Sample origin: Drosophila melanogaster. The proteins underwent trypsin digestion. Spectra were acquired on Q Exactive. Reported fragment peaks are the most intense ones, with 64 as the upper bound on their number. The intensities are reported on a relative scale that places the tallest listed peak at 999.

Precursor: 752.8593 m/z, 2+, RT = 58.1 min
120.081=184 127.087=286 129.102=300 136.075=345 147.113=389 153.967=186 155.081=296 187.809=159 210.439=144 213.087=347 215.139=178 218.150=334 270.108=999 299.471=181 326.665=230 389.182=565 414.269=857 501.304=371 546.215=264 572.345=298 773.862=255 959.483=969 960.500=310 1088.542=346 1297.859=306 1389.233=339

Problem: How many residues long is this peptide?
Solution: Its length is 15 residues.

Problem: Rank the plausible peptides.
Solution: GPDFEGC[+57.0215]GLASPVAK
Match probability: 99%

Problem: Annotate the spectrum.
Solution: 147.11 (y(1)) | 218.15 (y(2)) | 414.27 (y(4)) | 501.30 (y(5)) | 572.35 (y(6)) | 959.48 (y(10)) | 1088.54 (y(11)) | 155.08 (b(2)) | 270.11 (b(3)) | 546.22 (b(5)) | 129.10 (y(1)-18) | 127.09 (a(2)) | 213.09 (int. PD) | 120.08 (imm. F)

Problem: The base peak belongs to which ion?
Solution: m/z 270.108 is due to b(3), that is, the first 3 residues (GPD), charge 1+.

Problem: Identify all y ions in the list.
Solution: y1, y2, y4, y5, y6, y10 and y11.

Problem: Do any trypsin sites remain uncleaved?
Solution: It has none.